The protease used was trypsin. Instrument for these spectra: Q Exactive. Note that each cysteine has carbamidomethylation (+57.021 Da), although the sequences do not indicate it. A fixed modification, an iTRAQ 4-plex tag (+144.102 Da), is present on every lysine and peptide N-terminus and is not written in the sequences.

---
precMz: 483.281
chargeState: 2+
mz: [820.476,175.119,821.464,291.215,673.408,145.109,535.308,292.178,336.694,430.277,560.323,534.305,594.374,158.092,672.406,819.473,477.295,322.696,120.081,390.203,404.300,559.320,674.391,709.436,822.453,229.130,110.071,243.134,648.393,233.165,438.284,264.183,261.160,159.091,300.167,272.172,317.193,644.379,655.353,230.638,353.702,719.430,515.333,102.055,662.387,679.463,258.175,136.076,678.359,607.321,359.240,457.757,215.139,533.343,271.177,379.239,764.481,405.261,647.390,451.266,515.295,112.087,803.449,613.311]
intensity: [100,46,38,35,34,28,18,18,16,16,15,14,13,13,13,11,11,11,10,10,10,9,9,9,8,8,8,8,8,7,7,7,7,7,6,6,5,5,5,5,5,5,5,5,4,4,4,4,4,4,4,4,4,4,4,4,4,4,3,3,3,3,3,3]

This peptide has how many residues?
The peptide has 7 residues.

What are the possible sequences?
FSVEALR, 90%

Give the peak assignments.
175.119 y1, 145.109 whole tag, 292.178 b1, 158.092 y1-NH3, 120.081 immonium F, 264.183 a1, 102.055 immonium E, 678.359 b5, 607.321 b4, 359.240 y3, 271.177 y2-NH3, 112.087 immonium R-NH3

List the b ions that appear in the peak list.
b1, b4 and b5.

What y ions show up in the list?
y1 and y3.

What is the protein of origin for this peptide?
Beta-galactoside alpha-2,6-sialyltransferase 1 (St6gal1, Q64685), residues 132 to 138.